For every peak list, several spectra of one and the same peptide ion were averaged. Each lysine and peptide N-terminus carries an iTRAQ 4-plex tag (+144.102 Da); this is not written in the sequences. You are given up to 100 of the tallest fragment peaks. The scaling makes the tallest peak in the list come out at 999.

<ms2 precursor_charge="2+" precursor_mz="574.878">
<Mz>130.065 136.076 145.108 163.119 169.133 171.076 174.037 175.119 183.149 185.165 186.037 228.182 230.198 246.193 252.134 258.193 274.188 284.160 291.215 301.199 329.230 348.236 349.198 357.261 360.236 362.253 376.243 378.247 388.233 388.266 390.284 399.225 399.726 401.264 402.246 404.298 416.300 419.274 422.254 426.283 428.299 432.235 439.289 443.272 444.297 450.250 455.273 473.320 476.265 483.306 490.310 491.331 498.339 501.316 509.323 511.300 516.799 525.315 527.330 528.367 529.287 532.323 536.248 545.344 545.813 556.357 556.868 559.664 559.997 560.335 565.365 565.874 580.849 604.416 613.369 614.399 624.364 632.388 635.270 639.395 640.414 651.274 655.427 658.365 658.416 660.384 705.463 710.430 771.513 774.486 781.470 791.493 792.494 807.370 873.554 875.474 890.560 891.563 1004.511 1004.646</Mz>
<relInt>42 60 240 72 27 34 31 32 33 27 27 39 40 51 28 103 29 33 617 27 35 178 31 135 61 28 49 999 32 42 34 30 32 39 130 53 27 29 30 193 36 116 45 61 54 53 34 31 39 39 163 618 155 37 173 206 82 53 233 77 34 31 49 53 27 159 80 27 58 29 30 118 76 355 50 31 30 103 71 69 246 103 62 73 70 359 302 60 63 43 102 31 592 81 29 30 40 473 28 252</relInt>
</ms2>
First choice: LVSTLISK, 0.99
Calculated monoisotopic mass: 1147.7420 Da; Explained intensity: 53%; Backbone bonds with an ion: 7 of 7
Peaks accounted for:
* 378.247 = y2
* 491.331 = y3
* 291.215 = y1
* 792.494 = y6
* 891.563 = y7
* 604.416 = y4
* 705.463 = y5
* 640.414 = b5-H2O
* 145.108 = intact tag
* 527.330 = b4-H2O
* 426.283 = b3-H2O
* 357.261 = b2
* 565.874 = precursor-H2O++
* 258.193 = b1
* 771.513 = b6
* 360.236 = y2-H2O
* 444.297 = b3
* 545.344 = b4
* 774.486 = y6-H2O
* 230.198 = a1
* 473.320 = y3-H2O
* 873.554 = y7-H2O
* 274.188 = y1-NH3
* 416.300 = a3

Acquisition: The origin of the sample is Plasmodium falciparum. For these spectra the fragmentation method was HCD.